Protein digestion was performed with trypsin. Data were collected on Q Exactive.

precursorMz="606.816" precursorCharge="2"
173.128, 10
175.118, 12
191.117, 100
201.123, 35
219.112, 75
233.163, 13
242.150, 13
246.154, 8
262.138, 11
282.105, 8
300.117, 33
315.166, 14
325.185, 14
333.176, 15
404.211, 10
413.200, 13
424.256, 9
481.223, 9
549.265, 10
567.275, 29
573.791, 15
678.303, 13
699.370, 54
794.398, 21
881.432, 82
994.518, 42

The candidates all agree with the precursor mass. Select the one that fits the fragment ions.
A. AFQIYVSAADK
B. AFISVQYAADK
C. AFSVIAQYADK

AFISVQYAADK, labeled B. Totals of matched b and y ions: 5 for A, 8 for B and 4 for C.

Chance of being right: 99%
Fragment assignments:
173.128	internal IS-CO
191.117	a2
201.123	internal IS
219.112	b2
262.138	y2
315.166	y3-H2O
333.176	y3
404.211	y4
549.265	y5-H2O
567.275	y5
678.303	y6-NH3
794.398	y7
881.432	y8
994.518	y9